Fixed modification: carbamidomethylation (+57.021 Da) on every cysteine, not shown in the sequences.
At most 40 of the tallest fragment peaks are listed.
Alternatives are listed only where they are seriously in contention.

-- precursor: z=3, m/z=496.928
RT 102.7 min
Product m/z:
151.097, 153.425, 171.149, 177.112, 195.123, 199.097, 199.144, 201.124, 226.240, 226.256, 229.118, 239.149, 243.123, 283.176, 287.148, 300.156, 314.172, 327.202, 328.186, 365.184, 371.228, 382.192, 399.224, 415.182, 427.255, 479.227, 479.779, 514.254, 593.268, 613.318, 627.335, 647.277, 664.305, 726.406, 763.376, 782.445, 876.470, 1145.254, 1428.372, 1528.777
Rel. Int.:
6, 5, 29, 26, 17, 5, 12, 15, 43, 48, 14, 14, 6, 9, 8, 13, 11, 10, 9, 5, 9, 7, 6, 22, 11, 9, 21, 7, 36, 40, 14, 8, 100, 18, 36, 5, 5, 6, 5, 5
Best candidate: VVDLADIVANNW(diox)K
P(correct): 0.90
Chemical formula: C66H105N17O22
Theoretical neutral mass: 1487.7620 Da
Intensity explained: 60%
Bonds covered: 9 of 12
Observed mass: 1487.762 Da
Order taken from the database: A5-D6, W12-K13
Fragment ions: [(171.149, "a2"), (199.144, "b2"), (201.124, "int DL-CO"), (229.118, "int DL"), (300.156, "int DLA"), (314.172, "b3"), (328.186, "int VDL"), (365.184, "y2"), (382.192, "y6²⁺"), (399.224, "int VDLA"), (415.182, "int DLAD"), (427.255, "b4"), (479.227, "y3"), (593.268, "y4"), (613.318, "b6"), (647.277, "y5-NH3"), (664.305, "y5"), (726.406, "b7"), (763.376, "y6"), (876.470, "y7")]

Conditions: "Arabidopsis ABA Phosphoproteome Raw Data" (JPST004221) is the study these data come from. The sample comes from Arabidopsis thaliana. Conditions of this sample: strain: Col-0; genotype: wild type; material: shoot; treatment: abscisic acid (ABA); dose: 50 µM; time: 90 min; extract: phosphopeptide enrichment (HAMMOC). Cleaved with trypsin. The mass spectrometer used was Q Exactive, with HCD as the fragmentation method.